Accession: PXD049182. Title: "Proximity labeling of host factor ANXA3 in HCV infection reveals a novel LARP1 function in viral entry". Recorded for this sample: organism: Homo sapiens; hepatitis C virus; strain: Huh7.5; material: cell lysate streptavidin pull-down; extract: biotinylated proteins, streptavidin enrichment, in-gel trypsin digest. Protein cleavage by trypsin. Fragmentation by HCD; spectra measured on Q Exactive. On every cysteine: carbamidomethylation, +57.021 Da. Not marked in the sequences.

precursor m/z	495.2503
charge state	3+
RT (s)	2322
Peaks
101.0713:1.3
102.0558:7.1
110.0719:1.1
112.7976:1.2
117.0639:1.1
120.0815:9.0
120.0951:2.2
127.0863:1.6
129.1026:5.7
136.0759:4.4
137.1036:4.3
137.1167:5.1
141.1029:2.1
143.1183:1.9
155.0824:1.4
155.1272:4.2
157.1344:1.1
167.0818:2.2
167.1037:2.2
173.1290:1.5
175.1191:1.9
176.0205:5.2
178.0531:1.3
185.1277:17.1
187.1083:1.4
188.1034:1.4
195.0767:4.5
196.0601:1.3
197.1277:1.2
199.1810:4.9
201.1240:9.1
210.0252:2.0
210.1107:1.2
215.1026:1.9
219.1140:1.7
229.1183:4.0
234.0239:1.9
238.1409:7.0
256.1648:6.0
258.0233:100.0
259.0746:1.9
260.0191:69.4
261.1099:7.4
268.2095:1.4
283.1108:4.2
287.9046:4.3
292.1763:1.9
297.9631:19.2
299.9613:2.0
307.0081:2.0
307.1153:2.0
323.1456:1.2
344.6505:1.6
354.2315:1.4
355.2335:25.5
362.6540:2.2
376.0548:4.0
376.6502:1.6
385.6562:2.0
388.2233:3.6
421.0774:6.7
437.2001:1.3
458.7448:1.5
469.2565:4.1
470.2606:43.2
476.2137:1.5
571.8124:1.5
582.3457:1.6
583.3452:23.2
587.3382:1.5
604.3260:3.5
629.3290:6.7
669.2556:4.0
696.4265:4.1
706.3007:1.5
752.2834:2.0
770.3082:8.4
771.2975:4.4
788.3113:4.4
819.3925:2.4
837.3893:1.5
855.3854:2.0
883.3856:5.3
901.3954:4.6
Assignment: EM[Oxidation]DR[Label:13C(6)15N(4)]ETLIDVAR[Label:13C(6)15N(4)], near certain
Elemental formula: C47[13C]12H102N10[15N]8O23S | Cleavages seen: 7 of 11 | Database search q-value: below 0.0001 | Protein match: T-complex protein 1 subunit zeta (CCT6A, P40227) | Residues: 142-153
Fragment annotation: 102.0558 -> a1; 185.1277 -> y1; 256.1648 -> y2; 259.0746 -> b2-H2O; 292.1763 -> y5 2+; 355.2335 -> y3; 385.6562 -> b6-H2O 2+; 470.2606 -> y4; 583.3452 -> y5; 604.3260 -> y10 2+; 669.2556 -> b5-H2O; 696.4265 -> y6; 770.3082 -> b6-H2O; 788.3113 -> b6; 883.3856 -> b7-H2O; 901.3954 -> b7